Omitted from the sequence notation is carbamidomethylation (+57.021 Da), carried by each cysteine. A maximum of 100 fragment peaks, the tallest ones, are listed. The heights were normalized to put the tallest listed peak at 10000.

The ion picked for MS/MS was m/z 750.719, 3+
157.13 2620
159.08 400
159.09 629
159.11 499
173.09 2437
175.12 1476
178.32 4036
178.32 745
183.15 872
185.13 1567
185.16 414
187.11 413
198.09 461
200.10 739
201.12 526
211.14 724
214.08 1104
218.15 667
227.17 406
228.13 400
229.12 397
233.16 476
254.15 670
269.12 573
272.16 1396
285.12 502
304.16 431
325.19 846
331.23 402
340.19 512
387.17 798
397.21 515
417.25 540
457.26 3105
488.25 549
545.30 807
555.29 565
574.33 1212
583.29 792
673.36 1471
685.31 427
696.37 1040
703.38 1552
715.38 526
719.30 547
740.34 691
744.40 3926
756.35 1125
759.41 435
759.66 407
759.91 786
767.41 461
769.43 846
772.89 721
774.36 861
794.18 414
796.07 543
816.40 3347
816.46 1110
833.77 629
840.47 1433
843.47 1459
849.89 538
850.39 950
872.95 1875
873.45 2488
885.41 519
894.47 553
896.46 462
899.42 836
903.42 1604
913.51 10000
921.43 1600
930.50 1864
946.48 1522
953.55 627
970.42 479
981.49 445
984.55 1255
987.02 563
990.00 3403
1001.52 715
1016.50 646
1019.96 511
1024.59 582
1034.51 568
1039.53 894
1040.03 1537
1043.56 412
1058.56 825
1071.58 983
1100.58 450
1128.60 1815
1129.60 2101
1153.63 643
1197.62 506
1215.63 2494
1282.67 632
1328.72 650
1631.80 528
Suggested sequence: TAVSFISDFEEAIAHEVTKR
P(correct): 99%
Formula: C100H156N26O33 | Theoretical neutral mass: 2249.1328 Da | Intensity explained: 26% | Bonds covered: 14 of 19 | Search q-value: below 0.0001 | Observed mass: 2249.135 Da
Labelled peaks: {"y1": 175.12, "y6": 769.43, "y7": 840.47, "y8": 953.55, "y9": 1024.59, "y10": 1153.63, "y11": 1282.67, "y12^2": 715.38, "y13^2": 772.89, "y14": 1631.80, "y14^2": 816.40, "y15^2": 872.95, "y16^2": 946.48, "y17^2": 990.00, "y18^2": 1039.53, "b2": 173.09, "b3": 272.16, "y17-NH3^2": 981.49, "b3-H2O": 254.15, "b5-H2O": 488.25, "y15^2 isotope": 873.45, "y18^2 isotope": 1040.03}
Another precursor seems to contribute: ALSATDGSAFLSGSAPLEGWIAK/3 at m/z 750.39, with b2 185.13, y2 218.15, y3 331.23, y5 574.33, y6 703.38, b9 774.36, y7 816.46, y8 913.51, b10 921.43, y9 984.55, b11 1034.51, y10 1071.58, y11 1128.60, y12 1215.63, y13 1328.72

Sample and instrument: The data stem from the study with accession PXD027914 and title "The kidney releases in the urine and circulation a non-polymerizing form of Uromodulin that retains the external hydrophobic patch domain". Immunoprecipitation with anti-THP+EHP antibody; urea denaturation, TCEP reduction, chloroacetamide alkylation, PNGase F deglycosylation, trypsin/LysC or chymotrypsin digestion, C18 cleanup; Orbitrap Fusion Lumos (CID or EThcD) or Exploris 480 with FAIMS. Recorded for this sample: organism: Homo sapiens; method: Orbitrap Fusion Lumos, trypsin digest, EThcD. Proteolysis was carried out with trypsin. Fragmentation type: HCD.